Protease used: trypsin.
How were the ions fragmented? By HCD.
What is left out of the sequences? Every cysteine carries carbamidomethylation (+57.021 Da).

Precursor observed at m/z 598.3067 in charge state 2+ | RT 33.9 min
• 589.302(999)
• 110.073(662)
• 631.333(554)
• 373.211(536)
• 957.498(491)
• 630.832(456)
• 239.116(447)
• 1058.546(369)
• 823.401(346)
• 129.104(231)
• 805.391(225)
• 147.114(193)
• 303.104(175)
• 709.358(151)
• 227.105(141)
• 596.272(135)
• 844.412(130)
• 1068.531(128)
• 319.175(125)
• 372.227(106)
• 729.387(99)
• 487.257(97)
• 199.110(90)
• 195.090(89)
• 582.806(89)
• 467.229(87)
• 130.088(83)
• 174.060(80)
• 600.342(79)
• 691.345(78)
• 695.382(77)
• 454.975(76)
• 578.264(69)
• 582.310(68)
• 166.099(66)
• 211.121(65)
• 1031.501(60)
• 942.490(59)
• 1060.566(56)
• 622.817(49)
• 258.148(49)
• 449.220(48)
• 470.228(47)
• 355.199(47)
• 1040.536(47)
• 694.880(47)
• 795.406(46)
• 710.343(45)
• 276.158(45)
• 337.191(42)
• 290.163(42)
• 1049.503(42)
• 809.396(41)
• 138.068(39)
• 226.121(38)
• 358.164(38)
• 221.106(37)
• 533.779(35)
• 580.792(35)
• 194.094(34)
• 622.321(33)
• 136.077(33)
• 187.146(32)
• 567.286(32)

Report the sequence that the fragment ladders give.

Charge 2+ and m/z 598.3067 put the neutral mass of the precursor at 1194.599 Da.

y series (read from the C-terminus; start 19.018, water plus a proton):
y1 147.114: +128.096 = K
y2 276.158: +129.044 = a mass that would fit E
y3 373.211: +97.053 = P
y4 487.257: +114.046 = N
y5 600.342: +113.085 = L/I
y6 729.387: +129.045 = E
y7 844.412: +115.025 = D
y8 957.498: +113.086 = L/I
y9 1058.546: +101.048 = T
Spacing between the final y ion and MH+: 137.06 = H

From the N-terminus, the b series, with one proton (1.007) as its origin:
b2 239.116: +238.109 = a gap that may be H + T (this step gives no order)
b4 467.229: +228.113 = a gap that may be D + L/I, or E + V, or M + P (this step gives no order)
b5 596.272: +129.043 = E
b6 709.358: +113.086 = L/I
b7 823.401: +114.043 = N
b9 1049.503: +226.102 = a gap that may be E + P (this step gives no order)
MH+ - H2O - last b ion: 128.09 = K

Sequence with mass gaps: HTLDELNP[129.044 Da]K. Any L could be I.

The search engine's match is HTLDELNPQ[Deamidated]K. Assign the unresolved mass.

Q[Deamidated] accounts for the 129.044 gap (calc. 129.043).
Total: 1194.588 Da calculated, 1194.599 Da from the precursor.

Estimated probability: 99%
Assigned peaks:
| m/z | ion |
|---|---|
| 147.11 | y1 |
| 276.16 | y2 |
| 373.21 | y3 |
| 487.26 | y4 |
| 600.34 | y5 |
| 729.39 | y6 |
| 844.41 | y7 |
| 957.50 | y8 |
| 1058.55 | y9 |
| 239.12 | b2 |
| 467.23 | b4 |
| 596.27 | b5 |
| 709.36 | b6 |
| 823.40 | b7 |
| 1049.50 | b9 |
| 129.10 | y1-H2O |
| 130.09 | y1-NH3 |
| 258.15 | y2-H2O |
| 355.20 | y3-H2O |
| 470.23 | y4-NH3 |
| 1040.54 | y9-H2O |
| 221.11 | b2-H2O |
| 449.22 | b4-H2O |
| 578.26 | b5-H2O |
| 691.35 | b6-H2O |
| 805.39 | b7-H2O |
| 211.12 | a2 |
| 795.41 | a7 |
| 589.30 | precursor-H2O²⁺ |
| 199.11 | int. PQ[Deamidated]-CO |
| 227.11 | int. PQ[Deamidated] |
| 358.16 | int. LDE |
| 110.07 | imm(H) |